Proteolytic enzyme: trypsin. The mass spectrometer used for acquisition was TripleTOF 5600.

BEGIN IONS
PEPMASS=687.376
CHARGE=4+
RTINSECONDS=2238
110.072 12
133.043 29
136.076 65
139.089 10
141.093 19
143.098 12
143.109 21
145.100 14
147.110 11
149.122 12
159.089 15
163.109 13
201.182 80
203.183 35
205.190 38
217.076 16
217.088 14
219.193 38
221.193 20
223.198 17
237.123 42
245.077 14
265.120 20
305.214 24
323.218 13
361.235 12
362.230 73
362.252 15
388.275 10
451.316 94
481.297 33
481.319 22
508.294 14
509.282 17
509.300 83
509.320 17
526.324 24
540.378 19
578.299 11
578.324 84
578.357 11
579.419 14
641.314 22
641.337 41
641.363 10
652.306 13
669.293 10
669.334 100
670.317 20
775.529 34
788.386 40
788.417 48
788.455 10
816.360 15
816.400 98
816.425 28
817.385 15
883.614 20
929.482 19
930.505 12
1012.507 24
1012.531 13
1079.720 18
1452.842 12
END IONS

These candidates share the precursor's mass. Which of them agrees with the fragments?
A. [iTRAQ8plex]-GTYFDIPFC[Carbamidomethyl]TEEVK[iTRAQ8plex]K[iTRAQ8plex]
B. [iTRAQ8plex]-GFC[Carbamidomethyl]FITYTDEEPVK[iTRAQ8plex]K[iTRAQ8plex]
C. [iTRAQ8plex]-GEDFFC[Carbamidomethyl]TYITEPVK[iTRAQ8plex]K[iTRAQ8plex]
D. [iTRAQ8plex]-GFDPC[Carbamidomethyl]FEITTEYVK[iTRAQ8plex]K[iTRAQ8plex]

It is B, [iTRAQ8plex]-GFC[Carbamidomethyl]FITYTDEEPVK[iTRAQ8plex]K[iTRAQ8plex]. Matched b and y ion counts: 3 for A, 10 for B, 5 for C and 4 for D.

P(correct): 99%
Peak labels: 133.04 -> immonium C(cam) | 136.08 -> immonium Y | 362.23 -> b1+ | 451.32 -> y1+ | 509.30 -> b2+ | 540.38 -> y4++ | 641.34 -> a3+ | 669.33 -> b3+ | 816.40 -> b4+ | 883.61 -> y2+ | 929.48 -> b5+ | 1012.53 -> b6-H2O+ | 1079.72 -> y4+ | 1452.84 -> y7+